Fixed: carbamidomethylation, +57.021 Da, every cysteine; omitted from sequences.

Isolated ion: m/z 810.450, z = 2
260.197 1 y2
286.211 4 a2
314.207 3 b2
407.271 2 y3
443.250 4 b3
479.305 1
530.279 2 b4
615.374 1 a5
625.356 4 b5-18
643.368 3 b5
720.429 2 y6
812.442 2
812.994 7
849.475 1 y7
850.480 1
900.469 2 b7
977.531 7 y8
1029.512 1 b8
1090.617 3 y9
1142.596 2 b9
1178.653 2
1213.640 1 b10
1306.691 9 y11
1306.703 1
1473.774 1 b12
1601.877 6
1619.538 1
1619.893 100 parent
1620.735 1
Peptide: K(hib)VESLQEEIAFLK
Conf.: moderate
Alternative assignments: none

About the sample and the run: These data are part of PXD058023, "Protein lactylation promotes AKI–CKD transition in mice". The sample is from Mus musculus. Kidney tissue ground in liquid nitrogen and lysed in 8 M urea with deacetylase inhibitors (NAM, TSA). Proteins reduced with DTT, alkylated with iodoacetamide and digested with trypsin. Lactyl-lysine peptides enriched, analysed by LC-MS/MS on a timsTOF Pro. Conditions of this sample: material: kidney. The enzyme used for digestion was trypsin. Measurements were performed with timsTOF Pro as the instrument. Processing: isotope clusters collapsed and converted to charge 1; other peaks left as measured.